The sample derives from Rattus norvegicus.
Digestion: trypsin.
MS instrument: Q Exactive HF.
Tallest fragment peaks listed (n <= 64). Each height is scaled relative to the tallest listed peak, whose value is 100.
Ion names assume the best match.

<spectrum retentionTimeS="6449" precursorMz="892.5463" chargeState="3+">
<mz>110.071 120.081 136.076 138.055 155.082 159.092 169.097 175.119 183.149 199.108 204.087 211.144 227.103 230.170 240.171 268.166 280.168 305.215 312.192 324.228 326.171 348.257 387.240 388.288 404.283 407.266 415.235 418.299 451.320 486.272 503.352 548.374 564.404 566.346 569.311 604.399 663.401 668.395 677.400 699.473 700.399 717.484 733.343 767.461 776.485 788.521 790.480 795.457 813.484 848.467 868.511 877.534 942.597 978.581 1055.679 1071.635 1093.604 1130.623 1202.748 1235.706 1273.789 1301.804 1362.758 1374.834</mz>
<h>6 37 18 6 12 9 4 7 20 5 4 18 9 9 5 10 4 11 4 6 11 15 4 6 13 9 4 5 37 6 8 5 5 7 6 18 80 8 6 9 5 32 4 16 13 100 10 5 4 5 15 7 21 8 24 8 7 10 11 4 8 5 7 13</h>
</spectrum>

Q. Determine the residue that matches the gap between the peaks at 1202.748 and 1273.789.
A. A residue mass of 71.037, that of alanine (A), matches the observed gap of 71.041.

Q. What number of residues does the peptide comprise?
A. 20 residues long.

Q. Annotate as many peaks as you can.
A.
120.081: imm F
155.082: internal PG
169.097: internal AP
183.149: internal PL-CO
199.108: internal TP
211.144: internal PL
268.166: internal PGL
305.215: tag ion
312.192: internal TPL
324.228: internal PLL
326.171: internal LPD
404.283: b1+
415.235: internal PGLF
451.320: y1+
486.272: internal PGLFA
503.352: b2+
566.346: y2+
604.399: b3+
663.401: y3+
699.473: b4-H2O+
717.484: b4+
776.485: y4+
788.521: b5+
877.534: y5+
942.597: b7+
978.581: y6+
1055.679: b8+
1202.748: b9+
1273.789: b10+
1301.804: y9+
1374.834: b11+

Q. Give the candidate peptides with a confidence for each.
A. (+304.21)-VVTIAPGLFATPLLTTLPDK(+304.21)
Match confidence: 99%
Alternatives: none

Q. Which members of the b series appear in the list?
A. b1, b2, b3, b4, b5, b7, b8, b9, b10 and b11.